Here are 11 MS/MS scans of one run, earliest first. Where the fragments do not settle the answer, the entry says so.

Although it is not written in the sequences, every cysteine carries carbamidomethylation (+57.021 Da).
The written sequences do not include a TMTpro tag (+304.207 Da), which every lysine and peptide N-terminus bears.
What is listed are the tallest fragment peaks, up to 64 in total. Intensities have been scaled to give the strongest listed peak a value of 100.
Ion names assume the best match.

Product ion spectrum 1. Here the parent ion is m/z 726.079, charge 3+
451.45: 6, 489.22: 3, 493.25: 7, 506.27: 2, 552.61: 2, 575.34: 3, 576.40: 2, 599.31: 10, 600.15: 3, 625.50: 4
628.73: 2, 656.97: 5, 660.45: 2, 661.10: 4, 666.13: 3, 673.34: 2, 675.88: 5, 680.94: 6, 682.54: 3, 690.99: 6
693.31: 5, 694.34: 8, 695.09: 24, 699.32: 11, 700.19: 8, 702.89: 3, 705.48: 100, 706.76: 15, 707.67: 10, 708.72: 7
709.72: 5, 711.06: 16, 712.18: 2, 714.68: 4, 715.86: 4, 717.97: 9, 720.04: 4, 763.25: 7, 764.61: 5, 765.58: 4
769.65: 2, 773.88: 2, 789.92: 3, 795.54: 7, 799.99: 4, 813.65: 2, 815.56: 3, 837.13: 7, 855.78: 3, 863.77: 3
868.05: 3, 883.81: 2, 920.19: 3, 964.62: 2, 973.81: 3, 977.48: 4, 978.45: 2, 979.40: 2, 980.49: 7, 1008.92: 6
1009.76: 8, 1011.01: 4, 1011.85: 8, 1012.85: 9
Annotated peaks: y7++ = 699.32; y5++ = 599.31; b6 = 980.49; y1 = 451.45
Match: M(+15.99)VNDAEPDTKK [90%]
Theoretical neutral mass: 2175.2027 Da; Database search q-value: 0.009; Source protein: ATP-dependent RNA helicase DDX18 (DDX18, Q9NVP1)

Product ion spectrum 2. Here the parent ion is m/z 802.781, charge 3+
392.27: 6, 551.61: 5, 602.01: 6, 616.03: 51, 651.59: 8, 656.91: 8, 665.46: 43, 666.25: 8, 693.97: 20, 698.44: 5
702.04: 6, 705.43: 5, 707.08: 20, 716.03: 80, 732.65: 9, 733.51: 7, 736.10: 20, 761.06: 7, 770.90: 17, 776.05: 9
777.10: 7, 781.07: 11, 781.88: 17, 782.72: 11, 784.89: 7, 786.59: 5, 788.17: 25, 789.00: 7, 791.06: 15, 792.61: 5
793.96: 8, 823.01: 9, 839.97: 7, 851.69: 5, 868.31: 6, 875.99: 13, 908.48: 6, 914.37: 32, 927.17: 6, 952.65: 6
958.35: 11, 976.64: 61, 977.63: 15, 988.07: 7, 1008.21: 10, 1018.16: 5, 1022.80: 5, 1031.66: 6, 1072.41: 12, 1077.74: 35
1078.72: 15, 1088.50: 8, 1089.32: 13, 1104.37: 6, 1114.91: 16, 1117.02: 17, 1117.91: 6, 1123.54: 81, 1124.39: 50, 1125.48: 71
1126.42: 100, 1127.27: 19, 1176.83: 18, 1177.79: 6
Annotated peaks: b7++ = 716.03; y10 = 976.64; b5++ = 616.03; b6++ = 665.46; y11 = 1077.74; y12 = 1176.83; b16++ = 1117.02; y10 13C = 977.63; y11 13C = 1078.72; b15-H2O++ = 1072.41; y16++ = 1008.21; y12 13C = 1177.79; b12++ = 952.65; b1 = 392.27; b14++ = 1031.66; b4++ = 551.61; y7 = 705.43; b10++ = 851.69; y8 = 792.61
Match: SYKNEVTPSSTTASVAR [99%]
Theoretical neutral mass: 2405.3047 Da; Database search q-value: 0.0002; Source protein: Abnormal spindle-like microcephaly-associated protein (ASPM, Q8IZT6)

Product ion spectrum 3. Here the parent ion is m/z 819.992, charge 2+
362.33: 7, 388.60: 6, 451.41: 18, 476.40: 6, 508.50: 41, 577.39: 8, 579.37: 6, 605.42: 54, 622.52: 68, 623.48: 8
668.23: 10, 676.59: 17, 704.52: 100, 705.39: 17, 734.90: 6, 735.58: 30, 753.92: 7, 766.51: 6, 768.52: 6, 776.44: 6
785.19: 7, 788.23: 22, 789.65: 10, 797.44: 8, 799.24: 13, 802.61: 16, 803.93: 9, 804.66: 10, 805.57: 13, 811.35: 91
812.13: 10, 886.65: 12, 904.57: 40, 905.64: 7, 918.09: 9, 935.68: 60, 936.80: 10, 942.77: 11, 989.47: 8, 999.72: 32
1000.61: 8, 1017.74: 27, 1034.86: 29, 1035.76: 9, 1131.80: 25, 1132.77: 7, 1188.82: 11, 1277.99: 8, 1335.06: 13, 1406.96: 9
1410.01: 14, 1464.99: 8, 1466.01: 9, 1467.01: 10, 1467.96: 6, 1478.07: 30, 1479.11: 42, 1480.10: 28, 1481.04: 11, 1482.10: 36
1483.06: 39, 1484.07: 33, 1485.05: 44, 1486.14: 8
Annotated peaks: b4 = 704.52; precursor-H2O++ = 811.35; y3 = 622.52; y6 = 935.68; b3 = 605.42; y2 = 508.50; b6 = 904.57; b7-H2O = 999.72; y4 = 735.58; y7 = 1034.86; b7 = 1017.74; b8 = 1131.80; y1 = 451.41; b4 13C = 705.39; a4 = 676.59; y5-NH3 = 805.57; b6-H2O = 886.65; b9 = 1188.82; y6 13C = 936.80; y5-H2O = 804.66; a5 = 789.65; y7 13C = 1035.76; y9 = 1277.99; y3 13C = 623.48; a3 = 577.39; b6 13C = 905.64; b8 13C = 1132.77; b1 = 362.33; b2 = 476.40
Match: GNEVLSINGK [99%]
Theoretical neutral mass: 1637.9598 Da; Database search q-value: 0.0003; Source protein: Pro-interleukin-16 (IL16, Q14005)

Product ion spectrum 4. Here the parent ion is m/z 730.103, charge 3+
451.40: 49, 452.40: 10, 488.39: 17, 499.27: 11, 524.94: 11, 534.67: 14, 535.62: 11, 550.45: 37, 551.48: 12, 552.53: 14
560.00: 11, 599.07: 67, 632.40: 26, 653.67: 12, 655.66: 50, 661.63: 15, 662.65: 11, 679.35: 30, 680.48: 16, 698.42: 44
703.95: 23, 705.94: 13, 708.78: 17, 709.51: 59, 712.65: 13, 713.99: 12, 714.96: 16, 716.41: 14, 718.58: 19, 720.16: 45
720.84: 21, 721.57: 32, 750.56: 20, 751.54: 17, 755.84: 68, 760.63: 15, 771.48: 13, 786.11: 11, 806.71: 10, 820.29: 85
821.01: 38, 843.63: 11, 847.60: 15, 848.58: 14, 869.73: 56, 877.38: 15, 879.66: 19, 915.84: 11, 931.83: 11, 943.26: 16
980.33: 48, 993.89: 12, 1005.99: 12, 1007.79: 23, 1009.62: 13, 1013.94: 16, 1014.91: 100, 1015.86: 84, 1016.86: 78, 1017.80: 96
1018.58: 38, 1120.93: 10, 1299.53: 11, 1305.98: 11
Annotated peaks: b9++ = 820.29; b8++ = 755.84; b5++ = 599.07; b10++ = 869.73; b6++ = 655.66; y1 = 451.40; b7++ = 720.16; y2 = 550.45; y3 = 679.35; y4 = 750.56; y5 = 879.66; y3 13C = 680.48; y10++ = 877.38; y2 13C = 551.48; b3++ = 499.27; y1 13C = 452.40
Match: MKEAQLEAEVK [99%]
Theoretical neutral mass: 2187.2755 Da; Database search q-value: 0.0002; Source protein: Golgi-associated PDZ and coiled-coil motif-containing protein (GOPC, Q9HD26)

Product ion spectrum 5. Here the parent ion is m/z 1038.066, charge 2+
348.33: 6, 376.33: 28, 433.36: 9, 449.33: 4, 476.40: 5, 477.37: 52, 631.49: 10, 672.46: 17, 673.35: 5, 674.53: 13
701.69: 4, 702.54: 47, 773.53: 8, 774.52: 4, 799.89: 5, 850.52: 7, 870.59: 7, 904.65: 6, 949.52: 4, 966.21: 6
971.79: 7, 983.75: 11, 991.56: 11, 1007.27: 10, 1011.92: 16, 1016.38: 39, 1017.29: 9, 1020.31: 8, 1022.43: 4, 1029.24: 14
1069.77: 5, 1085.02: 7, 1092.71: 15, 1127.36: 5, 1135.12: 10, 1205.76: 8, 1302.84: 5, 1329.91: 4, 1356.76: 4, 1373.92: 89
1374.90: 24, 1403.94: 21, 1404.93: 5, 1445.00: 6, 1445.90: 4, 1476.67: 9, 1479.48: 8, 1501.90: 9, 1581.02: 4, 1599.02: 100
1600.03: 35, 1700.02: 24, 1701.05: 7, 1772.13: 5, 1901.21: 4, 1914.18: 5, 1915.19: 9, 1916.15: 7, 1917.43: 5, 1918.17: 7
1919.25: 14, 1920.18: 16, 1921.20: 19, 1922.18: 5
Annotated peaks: y16 = 1599.02; y13 = 1373.92; b2 = 477.37; b5 = 702.54; y16 13C = 1600.03; b1 = 376.33; y17 = 1700.02; y13 13C = 1374.90; b12 = 1403.94; y6 = 672.46; y10 = 1092.71; precursor-H2O++ = 1029.24; a5 = 674.53; y9 = 991.56; b8 = 983.75; b4 = 631.49; y15 = 1501.90; y7 = 773.53; y11 = 1205.76; y17 13C = 1701.05; b7 = 870.59; y17++ = 850.52; a1 = 348.33; y14 = 1445.00; y8 = 904.65; b12 13C = 1404.93; b16 = 1772.13; y6 13C = 673.35; b11 = 1302.84; y16-H2O = 1581.02; b17 = 1901.21; y13-NH3 = 1356.76; y14 13C = 1445.90; a2 = 449.33; y7 13C = 774.52
Match: ATPGAPALTSMTPTAVER [99%]
Theoretical neutral mass: 2074.1053 Da; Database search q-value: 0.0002; Source protein: Protein HIRA (HIRA, P54198)

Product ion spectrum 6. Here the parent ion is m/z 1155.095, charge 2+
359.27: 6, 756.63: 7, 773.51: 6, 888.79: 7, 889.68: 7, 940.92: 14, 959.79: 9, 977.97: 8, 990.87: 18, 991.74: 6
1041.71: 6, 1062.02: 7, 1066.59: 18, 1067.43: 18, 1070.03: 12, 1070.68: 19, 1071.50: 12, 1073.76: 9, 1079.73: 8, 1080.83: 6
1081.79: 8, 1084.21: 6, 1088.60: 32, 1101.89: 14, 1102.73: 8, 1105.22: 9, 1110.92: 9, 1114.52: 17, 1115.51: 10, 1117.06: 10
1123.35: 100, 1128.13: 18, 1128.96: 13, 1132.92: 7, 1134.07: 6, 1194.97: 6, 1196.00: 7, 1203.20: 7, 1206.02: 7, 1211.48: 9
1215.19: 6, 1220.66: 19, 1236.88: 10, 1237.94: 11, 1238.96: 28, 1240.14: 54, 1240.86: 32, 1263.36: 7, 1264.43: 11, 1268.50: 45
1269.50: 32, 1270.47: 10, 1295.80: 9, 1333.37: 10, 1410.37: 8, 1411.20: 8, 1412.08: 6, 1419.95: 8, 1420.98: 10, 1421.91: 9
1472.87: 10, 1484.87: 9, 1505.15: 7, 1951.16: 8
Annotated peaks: y14 = 1472.87; y10 = 1073.76; b16 = 1951.16; y3 = 359.27
Match: AM(+15.99)QADISQAAQILSSDPSR [50%]; alternatively PIAFSCSWPAYEGGLPPR [10%]; alternatively something else [40%]

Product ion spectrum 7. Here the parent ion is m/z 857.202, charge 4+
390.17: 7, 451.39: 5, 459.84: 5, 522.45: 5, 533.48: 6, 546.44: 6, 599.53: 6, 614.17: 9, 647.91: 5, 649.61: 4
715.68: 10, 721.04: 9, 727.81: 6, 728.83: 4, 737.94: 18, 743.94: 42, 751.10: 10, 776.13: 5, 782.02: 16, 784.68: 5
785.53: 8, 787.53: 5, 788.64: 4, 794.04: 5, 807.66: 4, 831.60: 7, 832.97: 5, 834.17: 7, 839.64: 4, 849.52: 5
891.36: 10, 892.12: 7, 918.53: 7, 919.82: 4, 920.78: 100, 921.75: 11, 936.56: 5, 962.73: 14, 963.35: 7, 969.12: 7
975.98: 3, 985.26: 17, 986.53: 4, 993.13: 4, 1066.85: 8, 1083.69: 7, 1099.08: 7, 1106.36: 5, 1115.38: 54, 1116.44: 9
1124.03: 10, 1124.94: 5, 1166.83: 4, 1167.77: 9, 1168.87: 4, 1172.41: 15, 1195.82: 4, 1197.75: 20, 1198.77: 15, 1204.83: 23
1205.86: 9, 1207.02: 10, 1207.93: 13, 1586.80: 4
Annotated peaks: y14++ = 920.78; y17++ = 1115.38; y17+++ = 743.94; b8 = 1197.75; y17-H2O+++ = 737.94; y15++ = 985.26; y18+++ = 782.02; b8 13C = 1198.77; y18++ = 1172.41; y10++ = 715.68; y11++ = 751.10; y14+++ = 614.17; y16++ = 1066.85; b7 = 1083.69; b6-H2O = 918.53; b6 = 936.56; b5 = 849.52; b11 = 1586.80; y6-H2O = 986.53; y12++ = 807.66
Match: QESTVSFNPYEPELAPWAADKGPQR [90%]
Theoretical neutral mass: 3424.7549 Da; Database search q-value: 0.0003; Source protein: Tyrosine-protein kinase SYK (SYK, P43405)

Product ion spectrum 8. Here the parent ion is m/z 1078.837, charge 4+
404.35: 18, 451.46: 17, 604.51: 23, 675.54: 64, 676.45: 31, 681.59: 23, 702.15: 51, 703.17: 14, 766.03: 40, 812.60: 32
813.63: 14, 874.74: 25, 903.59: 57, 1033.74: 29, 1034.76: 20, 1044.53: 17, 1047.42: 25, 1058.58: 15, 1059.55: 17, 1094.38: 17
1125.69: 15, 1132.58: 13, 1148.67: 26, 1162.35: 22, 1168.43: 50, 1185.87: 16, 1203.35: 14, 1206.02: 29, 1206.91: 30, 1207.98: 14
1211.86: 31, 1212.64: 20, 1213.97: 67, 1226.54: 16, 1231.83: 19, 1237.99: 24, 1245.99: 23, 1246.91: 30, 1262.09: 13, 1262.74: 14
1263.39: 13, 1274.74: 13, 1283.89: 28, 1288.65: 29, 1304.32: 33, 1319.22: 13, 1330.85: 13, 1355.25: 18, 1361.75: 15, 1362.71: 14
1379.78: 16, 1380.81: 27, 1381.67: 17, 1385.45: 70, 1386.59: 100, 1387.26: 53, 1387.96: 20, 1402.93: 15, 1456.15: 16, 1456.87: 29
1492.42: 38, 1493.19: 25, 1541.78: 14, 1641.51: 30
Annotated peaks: b4 = 675.54; y16+++ = 903.59; y7++ = 702.15; b4 13C = 676.45; b7 = 1033.74; y10++ = 874.74; b3 = 604.51; y3 = 681.59; b7 13C = 1034.76; b9 = 1231.83; b1 = 404.35; y1 = 451.46; b21++ = 1456.15; y7 or y17-H2O++ = 1402.93; y19++ = 1541.78; y15++ = 1319.22; b10 = 1330.85; y14++ = 1262.09
Match: VTVAPFNPTVCDALLDKDETDSSKDTEK [99%]
Theoretical neutral mass: 4311.2938 Da; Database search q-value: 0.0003; Source protein: S100P-binding protein (S100PBP, Q96BU1)

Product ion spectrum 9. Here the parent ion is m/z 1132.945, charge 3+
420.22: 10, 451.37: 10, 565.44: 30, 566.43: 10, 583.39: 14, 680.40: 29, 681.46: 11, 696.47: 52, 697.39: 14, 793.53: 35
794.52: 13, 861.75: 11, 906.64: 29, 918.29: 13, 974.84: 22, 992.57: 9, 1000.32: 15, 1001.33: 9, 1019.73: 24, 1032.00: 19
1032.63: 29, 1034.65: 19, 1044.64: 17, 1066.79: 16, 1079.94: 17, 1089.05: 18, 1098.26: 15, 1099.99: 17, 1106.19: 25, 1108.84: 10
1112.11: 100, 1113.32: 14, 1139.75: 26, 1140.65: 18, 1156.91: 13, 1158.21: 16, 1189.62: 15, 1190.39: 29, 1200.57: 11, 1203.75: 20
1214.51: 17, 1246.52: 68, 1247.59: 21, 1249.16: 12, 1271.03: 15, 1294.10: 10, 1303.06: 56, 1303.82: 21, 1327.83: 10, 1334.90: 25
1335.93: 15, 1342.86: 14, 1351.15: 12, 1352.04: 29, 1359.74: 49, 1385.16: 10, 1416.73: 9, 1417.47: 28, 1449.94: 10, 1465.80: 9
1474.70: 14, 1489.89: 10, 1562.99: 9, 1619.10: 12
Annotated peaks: b20++ = 1246.52; y21++ or b21++ = 1303.06; b3 = 696.47; y4 or b4 = 793.53; y2 = 565.44; y5 = 906.64; y3 = 680.40; b7 = 1139.75; y9 = 1334.90; y6 = 1019.73; b15++ = 974.84; b16++ = 1032.00; b7 13C = 1140.65; b17-H2O++ = 1066.79; b19++ = 1189.62; y9 13C = 1335.93; b3 13C = 697.39; b2 = 583.39; b14++ = 918.29; y3 13C = 681.46; b13++ = 861.75; y1 = 451.37; y10 = 1449.94; y2 13C = 566.43; b1 = 420.22; b6 = 992.57; y11 = 1562.99; b23++ = 1416.73
Match: DYIPQAFPGGHSM(+15.99)ILDSEVLLIDNK [95%]
Theoretical neutral mass: 3395.7932 Da; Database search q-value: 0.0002; Source protein: DNA ligase 3 (LIG3, P49916)

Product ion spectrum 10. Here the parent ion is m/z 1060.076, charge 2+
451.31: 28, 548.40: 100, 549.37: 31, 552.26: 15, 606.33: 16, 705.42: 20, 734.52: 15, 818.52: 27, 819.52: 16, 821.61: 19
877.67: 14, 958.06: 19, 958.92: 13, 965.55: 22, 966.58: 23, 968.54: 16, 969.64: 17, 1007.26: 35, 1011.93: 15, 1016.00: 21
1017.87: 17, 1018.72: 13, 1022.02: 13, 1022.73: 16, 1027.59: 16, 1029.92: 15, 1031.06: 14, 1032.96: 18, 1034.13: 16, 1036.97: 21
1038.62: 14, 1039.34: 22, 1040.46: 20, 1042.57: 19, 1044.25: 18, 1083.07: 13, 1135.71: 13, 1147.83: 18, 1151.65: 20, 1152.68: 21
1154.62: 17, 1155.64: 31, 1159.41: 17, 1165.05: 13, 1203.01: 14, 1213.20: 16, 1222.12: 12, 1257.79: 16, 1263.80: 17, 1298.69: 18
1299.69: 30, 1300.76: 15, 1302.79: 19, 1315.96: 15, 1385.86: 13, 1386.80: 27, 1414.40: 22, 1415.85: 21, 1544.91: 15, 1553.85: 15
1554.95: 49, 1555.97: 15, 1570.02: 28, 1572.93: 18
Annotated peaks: y2 = 548.40; y2 13C = 549.37; y1 = 451.31; b5 = 818.52; b6 = 965.55; b8 = 1151.65; b4 = 705.42; y4 = 821.61; b9 = 1298.69; y7 = 1154.62; y5 = 968.54; b7 = 1022.73; b3 = 606.33; b5 13C = 819.52; y3 = 734.52; b11-H2O = 1553.85; b10 = 1385.86
Match: GDEVIFGEFSWPK [99%]
Theoretical neutral mass: 2118.1283 Da; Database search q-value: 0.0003; Source protein: Parafibromin (CDC73, Q6P1J9)

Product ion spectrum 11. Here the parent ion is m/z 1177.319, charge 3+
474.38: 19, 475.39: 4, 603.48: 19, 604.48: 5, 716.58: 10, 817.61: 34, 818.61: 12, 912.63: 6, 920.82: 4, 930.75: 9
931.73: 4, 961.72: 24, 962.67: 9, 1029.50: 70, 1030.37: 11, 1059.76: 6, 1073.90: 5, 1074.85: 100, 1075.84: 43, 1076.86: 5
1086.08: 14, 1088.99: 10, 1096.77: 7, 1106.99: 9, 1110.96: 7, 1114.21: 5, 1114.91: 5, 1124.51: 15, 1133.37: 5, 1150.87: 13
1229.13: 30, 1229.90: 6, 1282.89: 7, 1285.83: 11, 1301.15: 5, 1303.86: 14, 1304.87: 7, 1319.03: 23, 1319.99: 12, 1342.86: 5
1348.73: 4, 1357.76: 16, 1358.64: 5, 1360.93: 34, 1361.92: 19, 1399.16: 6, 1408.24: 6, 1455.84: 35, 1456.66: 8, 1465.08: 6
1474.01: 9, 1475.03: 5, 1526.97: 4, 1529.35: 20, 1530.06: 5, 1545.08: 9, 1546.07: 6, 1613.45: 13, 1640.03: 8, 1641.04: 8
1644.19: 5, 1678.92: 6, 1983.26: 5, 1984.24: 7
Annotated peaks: b8 = 1074.85; b17++ = 1029.50; b8 13C = 1075.84; y12 = 1360.93; y7 = 817.61; y22++ = 1229.13; b7 = 961.72; b10 = 1319.03; y12 13C = 1361.92; y4 = 474.38; y5 or b3 = 603.48; b18++ = 1086.08; y11 = 1303.86; b10 13C = 1319.99; y7 13C = 818.61; y6 = 716.58; y20++ = 1106.99; y8 = 930.75; b12 or y14 = 1545.08; b7 13C = 962.67; y13 = 1474.01; y11 13C = 1304.87; y9 = 1059.76; y8-H2O = 912.63; y13 13C = 1475.03; b13 = 1644.19; y12-H2O = 1342.86; b19++ = 1114.21; y4 13C = 475.39; b15-H2O++ = 920.82; y8 13C = 931.73
Match: AQVTSGLLPFPEVTLQALGEDEITLESVLR [90%]
Theoretical neutral mass: 3528.9252 Da; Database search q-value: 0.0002; Source protein: Protein ELYS (AHCTF1, Q8WYP5)

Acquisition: In terms of species, the sample is from Homo sapiens. Conditions of this sample: strain: Ramos; material: cells. The proteins underwent trypsin digestion. MS/MS fragmentation: CID. Fragment masses are of low resolution, good to about 0.5 m/z.